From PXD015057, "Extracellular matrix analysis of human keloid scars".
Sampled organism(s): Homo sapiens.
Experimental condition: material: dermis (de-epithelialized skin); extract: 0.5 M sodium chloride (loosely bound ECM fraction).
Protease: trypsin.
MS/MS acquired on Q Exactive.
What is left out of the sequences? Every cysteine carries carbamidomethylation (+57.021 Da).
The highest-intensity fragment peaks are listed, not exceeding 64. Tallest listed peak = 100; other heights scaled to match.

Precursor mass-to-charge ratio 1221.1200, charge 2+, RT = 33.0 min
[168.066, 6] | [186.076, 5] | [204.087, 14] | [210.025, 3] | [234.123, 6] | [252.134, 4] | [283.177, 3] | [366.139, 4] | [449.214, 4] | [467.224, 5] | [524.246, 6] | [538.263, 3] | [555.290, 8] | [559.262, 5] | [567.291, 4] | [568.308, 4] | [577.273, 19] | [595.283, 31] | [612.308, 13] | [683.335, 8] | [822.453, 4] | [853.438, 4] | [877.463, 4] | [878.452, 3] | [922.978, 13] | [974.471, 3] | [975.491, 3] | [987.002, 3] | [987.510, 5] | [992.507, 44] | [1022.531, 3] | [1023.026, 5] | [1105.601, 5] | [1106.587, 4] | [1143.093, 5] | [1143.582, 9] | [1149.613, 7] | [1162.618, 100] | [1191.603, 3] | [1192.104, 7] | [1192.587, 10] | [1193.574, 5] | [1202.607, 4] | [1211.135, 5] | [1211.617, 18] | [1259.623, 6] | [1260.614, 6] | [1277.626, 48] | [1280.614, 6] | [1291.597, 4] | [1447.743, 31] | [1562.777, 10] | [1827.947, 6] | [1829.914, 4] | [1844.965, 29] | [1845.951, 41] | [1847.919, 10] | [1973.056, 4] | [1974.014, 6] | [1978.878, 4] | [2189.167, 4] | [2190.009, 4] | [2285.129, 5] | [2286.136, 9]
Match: GARGPTGKPGPKGTSGGDGPPGPPGER (prob. 90%)
Mods: none
Backbone bonds with an ion: 7 of 26
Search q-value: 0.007
Organism: Homo sapiens
Neutral mass: 2440.225 Da
Assignments:
b23(2+): 992.507
y6-NH3: 595.283
y6: 612.308
y20(2+): 922.978
y26(2+): 1192.587
y17: 1562.777
y5: 555.290
b21: 1829.914
PGP internal: 252.134
b9: 822.453
GKP internal: 283.177
y5-NH3: 538.263